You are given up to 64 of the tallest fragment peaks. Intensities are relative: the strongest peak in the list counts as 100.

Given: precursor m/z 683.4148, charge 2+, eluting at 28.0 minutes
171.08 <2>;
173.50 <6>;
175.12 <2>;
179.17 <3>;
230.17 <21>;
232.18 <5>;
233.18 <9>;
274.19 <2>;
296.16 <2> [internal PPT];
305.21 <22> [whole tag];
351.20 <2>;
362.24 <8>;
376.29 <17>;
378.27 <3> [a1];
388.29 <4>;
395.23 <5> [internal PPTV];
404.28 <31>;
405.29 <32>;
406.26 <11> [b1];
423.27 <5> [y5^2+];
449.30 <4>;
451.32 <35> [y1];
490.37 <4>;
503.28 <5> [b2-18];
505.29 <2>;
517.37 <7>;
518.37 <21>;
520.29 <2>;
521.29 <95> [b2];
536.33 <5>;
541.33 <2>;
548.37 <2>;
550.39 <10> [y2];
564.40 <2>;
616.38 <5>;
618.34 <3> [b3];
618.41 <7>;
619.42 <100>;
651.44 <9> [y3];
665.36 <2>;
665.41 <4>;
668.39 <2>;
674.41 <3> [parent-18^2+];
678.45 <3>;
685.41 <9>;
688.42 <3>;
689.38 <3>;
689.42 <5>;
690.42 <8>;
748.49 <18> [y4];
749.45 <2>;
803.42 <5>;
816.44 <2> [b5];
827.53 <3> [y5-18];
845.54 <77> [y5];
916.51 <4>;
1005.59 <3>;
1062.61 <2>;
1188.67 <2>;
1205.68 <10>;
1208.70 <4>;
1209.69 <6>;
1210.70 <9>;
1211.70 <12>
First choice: [TMTpro]-TDPPTVK[TMTpro], probability 99%
Modified residues: a TMTpro tag on the N-terminus and a TMTpro tag on K7
Elemental formula: C49[13C]14H106N10[15N]4O18
Matched intensity: 43%
Bond coverage: 6 of 6
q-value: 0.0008
Protein match: Zinc-alpha-2-glycoprotein (Azgp1, Q63678)
Position in protein: 199-205
Order not fixed by the main ion series: none

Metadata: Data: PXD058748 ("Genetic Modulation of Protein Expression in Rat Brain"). The sample was obtained from Rattus norvegicus. enzyme=trypsin. Spectra were acquired by HCD fragmentation; the instrument was Orbitrap Fusion.